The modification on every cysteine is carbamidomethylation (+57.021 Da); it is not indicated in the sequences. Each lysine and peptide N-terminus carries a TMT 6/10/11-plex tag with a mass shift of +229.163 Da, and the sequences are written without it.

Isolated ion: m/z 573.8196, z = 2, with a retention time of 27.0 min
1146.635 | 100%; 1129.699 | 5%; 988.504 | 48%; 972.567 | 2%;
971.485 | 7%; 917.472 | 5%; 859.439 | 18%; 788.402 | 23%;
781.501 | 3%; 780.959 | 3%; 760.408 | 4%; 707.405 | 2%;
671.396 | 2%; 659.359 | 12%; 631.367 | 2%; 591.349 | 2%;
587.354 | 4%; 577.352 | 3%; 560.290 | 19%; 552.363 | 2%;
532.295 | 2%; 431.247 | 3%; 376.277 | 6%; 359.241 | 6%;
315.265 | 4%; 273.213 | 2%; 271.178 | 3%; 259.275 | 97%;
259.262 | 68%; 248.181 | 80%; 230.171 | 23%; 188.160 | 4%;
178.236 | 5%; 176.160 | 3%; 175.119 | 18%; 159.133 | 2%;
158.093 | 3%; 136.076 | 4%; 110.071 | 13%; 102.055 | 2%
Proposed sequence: GGSEVEALR - firm
Modified residues: only the fixed ones; Organism: Bacillus subtilis; Neutral mass: 1145.625 Da
Ions assigned:
immonium E	102.055
y1-NH3	158.093
y1	175.119
intact tag	230.171
y2-NH3	271.178
y3	359.241
b3	431.247
a4	532.295
b4	560.290
y5	587.354
a5	631.367
b5	659.359
a6	760.408
b6	788.402
b7	859.439
precursor	1146.635

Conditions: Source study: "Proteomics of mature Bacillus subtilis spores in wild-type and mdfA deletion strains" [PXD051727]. Origin (species): Bacillus subtilis PY79. Enzyme: trypsin. The experiment used Orbitrap Fusion as its mass spectrometer.